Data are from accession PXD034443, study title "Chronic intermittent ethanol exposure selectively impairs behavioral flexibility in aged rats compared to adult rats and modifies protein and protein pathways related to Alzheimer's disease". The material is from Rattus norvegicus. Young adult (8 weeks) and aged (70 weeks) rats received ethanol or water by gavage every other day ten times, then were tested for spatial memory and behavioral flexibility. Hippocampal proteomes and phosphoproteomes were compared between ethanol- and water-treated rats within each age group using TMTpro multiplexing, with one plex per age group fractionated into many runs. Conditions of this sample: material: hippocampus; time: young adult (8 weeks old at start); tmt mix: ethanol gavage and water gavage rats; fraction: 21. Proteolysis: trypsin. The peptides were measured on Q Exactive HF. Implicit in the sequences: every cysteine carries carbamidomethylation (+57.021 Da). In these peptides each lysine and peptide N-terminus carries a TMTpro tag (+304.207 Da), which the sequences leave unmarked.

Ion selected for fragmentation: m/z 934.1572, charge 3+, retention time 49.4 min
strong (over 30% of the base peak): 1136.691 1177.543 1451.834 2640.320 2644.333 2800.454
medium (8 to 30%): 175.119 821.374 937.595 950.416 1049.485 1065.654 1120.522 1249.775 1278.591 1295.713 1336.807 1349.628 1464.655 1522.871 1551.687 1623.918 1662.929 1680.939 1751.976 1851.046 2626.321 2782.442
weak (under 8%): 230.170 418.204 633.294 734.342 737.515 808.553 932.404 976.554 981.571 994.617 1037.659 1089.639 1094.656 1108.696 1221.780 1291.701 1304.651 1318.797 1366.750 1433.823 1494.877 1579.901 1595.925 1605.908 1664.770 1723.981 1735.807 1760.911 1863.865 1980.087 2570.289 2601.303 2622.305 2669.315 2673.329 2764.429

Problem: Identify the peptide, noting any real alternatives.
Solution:
1. KAEGAALSN(deam)ATGAVESTSQAGDR: very strong, 99%

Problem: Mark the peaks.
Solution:
- 175.119: y1
- 418.204: y4
- 633.294: y6
- 734.342: y7
- 821.374: y8
- 950.416: y9
- 1049.485: y10
- 1120.522: y11
- 1177.543: y12
- 1278.591: y13
- 1349.628: y14
- 1464.655: y15
- 1551.687: y16
- 1664.770: y17
- 1735.807: y18
- 1863.865: y20
- 737.515: b1
- 808.553: b2
- 937.595: b3
- 994.617: b4
- 1065.654: b5
- 1136.691: b6
- 1249.775: b7
- 1336.807: b8
- 1451.834: b9
- 1522.871: b10
- 1623.918: b11
- 1680.939: b12
- 1751.976: b13
- 1851.046: b14
- 1980.087: b15
- 2626.321: b22
- 932.404: y9-H2O
- 1318.797: b8-H2O
- 1433.823: b9-H2O
- 1605.908: b11-H2O
- 1662.929: b12-H2O
- 1037.659: a5
- 1108.696: a6
- 1221.780: a7
- 1494.877: a10
- 1595.925: a11
- 1723.981: a13
- 2800.454: precursor